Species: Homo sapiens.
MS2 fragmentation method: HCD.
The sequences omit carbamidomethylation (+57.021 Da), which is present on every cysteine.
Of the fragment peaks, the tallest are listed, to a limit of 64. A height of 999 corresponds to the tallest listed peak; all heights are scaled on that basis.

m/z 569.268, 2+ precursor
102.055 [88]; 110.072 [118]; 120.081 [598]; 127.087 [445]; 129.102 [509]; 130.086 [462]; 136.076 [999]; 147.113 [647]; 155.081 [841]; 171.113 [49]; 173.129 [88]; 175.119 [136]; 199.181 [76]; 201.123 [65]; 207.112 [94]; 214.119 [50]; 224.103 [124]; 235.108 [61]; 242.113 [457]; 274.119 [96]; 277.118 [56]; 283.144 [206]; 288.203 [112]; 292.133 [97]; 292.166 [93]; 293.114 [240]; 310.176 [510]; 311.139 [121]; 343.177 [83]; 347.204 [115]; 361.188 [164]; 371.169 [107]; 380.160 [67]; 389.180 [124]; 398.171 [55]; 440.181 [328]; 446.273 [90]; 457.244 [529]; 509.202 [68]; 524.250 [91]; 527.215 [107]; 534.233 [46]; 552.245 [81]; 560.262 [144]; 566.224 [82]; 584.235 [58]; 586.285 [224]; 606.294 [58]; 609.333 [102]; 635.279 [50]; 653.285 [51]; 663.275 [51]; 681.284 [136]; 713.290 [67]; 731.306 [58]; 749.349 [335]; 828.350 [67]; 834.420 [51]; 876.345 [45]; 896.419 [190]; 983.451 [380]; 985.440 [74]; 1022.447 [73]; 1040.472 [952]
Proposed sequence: PGSFYEFYK
Confidence in the match: high, 99%
Modifications: none | Calculated monoisotopic mass: 1136.5179 Da | Explained intensity: 85% | Organism: Homo sapiens | Observed mass: 1136.521 Da
Assigned peaks: imm E (102.055), imm F (120.081), a2 (127.087), y1-H2O (129.102), y1-NH3 (130.086), imm Y (136.076), y1 (147.113), b2 (155.081), internal-SF-CO (207.112), a3 (214.119), b3-H2O (224.103), internal-SF (235.108), b3 (242.113), internal-EF (277.118), internal-FY-CO (283.144), y2-H2O (292.166), internal-YE (293.114), y2 (310.176), internal-FY (311.139), a4 (361.188), b4-H2O (371.169), internal-SFY-H2O (380.160), b4 (389.180), internal-SFY (398.171), internal-FYE (440.181), y3 (457.244), a5 (524.250), internal-SFYE (527.215), b5-H2O (534.233), b5 (552.245), prec-H2O^2 (560.262), y4 (586.285), b6-H2O (663.275), b6 (681.284), y5 (749.349), b7 (828.350), y6 (896.419), y7 (983.451), y8 (1040.472)